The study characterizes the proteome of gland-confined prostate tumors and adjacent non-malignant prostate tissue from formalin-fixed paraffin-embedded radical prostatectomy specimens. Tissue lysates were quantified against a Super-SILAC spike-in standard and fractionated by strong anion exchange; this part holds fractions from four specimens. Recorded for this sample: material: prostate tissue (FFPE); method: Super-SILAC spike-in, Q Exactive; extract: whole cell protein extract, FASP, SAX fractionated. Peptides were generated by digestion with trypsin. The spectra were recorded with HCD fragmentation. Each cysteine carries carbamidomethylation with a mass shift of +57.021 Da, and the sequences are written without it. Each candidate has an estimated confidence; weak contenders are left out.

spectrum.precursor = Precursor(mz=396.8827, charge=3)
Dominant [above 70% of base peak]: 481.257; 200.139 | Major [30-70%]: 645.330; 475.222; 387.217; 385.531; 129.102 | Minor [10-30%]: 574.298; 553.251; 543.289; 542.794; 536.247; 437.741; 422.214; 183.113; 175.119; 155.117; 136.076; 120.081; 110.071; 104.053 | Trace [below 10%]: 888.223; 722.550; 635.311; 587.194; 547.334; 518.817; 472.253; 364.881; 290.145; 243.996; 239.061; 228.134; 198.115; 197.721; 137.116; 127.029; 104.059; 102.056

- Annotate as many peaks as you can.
  175.119 [y1], 290.145 [y2], 475.222 [y4], 574.298 [y5], 645.330 [y6], 387.217 [y7++], 437.741 [y8++], 481.257 [y9++], 228.134 [b2], 472.253 [y9-H2O++], 200.139 [a2]

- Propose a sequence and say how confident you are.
  NISTKAVGQDR
Assignment confidence: 99%
Could also be: none close

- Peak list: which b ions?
  b2.